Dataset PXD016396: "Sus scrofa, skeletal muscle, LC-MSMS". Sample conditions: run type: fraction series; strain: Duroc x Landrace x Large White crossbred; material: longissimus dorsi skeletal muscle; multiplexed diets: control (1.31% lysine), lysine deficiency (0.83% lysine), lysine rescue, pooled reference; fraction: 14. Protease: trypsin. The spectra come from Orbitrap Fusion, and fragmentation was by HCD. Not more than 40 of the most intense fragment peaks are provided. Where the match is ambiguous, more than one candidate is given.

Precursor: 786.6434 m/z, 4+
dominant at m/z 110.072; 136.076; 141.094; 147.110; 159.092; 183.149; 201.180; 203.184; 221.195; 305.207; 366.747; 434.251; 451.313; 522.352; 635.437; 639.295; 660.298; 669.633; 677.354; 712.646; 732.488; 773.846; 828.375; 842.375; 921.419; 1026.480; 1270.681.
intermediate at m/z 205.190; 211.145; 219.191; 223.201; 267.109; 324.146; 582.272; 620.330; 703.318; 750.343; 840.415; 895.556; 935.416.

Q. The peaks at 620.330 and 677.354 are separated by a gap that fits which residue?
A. The two peaks differ by 57.024; this matches glycine (G), residue mass 57.021.

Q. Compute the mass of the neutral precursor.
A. Applying (m/z − 1.00728) × 4 yields 3142.544 Da.

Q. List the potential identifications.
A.
- (+304.21)-EWGYADHNGPDHWHELYPIAK(+304.21), near certain

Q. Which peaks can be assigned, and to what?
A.
* 451.313 = y(1)
* 522.352 = y(2)
* 635.437 = y(3)
* 732.488 = y(4)
* 366.747 = y(4)^2
* 895.556 = y(5)
* 434.251 = b(1)
* 620.330 = b(2)
* 677.354 = b(3)
* 840.415 = b(4)
* 1026.480 = b(6)
* 582.272 = b(7)^2
* 639.295 = b(8)^2
* 773.846 = b(11)^2
* 842.375 = b(12)^2
* 935.416 = b(13)^2
* 669.633 = b(14)^3
* 712.646 = b(15)^3
* 750.343 = b(16)^3
* 183.149 = int. PI-28
* 211.145 = int. PI
* 267.109 = int. HE
* 324.146 = int. HW
* 110.072 = imm H
* 136.076 = imm Y
* 159.092 = imm W